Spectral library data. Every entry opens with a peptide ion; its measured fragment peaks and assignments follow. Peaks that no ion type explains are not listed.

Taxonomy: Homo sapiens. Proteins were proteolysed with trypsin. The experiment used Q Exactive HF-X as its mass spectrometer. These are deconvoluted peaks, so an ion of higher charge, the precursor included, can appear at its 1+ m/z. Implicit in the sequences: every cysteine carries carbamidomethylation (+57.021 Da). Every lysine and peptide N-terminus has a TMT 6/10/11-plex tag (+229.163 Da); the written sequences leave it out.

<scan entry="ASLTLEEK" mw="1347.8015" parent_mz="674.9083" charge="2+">
<mz>230.17 273.21 301.21 360.24 376.28 388.24 473.33 501.32 505.32 602.37 634.36 715.46 747.45 844.50 848.50 973.54 1048.61</mz>
<relInt>100 6 9 2 29 9 3 5 6 8 5 4 3 4 5 3 4</relInt>
<ann>"whole tag" "a1" "b1" "a2" "y1" "b2" "a3" "b3" "y2" "b4" "y3" "b5" "y4" "b6" "y5" "b7" "y7"</ann>
</scan>
Probability: 99%